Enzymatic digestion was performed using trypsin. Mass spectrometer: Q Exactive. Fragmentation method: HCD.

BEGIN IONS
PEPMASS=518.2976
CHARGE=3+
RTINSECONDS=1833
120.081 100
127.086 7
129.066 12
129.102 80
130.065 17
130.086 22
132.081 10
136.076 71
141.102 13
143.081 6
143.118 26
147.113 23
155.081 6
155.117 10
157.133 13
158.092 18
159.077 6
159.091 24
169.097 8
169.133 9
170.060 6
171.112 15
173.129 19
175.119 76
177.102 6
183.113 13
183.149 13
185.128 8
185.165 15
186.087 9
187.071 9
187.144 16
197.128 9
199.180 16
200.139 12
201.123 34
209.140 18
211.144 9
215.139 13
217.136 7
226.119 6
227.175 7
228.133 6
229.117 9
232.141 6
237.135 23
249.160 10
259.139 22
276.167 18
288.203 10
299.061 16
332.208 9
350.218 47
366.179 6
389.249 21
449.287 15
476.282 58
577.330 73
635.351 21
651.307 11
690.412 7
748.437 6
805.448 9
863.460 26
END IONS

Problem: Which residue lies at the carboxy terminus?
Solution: Residue: arginine (R).

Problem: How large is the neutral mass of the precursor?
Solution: 1551.871 Da, the result of (m/z minus 1.00728) times 3.

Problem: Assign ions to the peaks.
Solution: y1 (175.119); y2 (276.167); y3 (389.249); y4 (476.282); y5 (577.330); y6 (690.412); y7 (805.448); b3 (350.218); b4 (449.287); b6 (635.351); b7 (748.437); b8 (863.460); y1-NH3 (158.092); y2-NH3 (259.139); b3-H2O (332.208); a2 (185.165); int(HVE) (366.179)

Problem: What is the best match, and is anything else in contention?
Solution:
1) LVHVEGIDITSITR - 90%

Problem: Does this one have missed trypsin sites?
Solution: None were missed.

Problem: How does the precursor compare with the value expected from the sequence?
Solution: From the calculated m/z, 518.2946, an error of +5.7 ppm follows.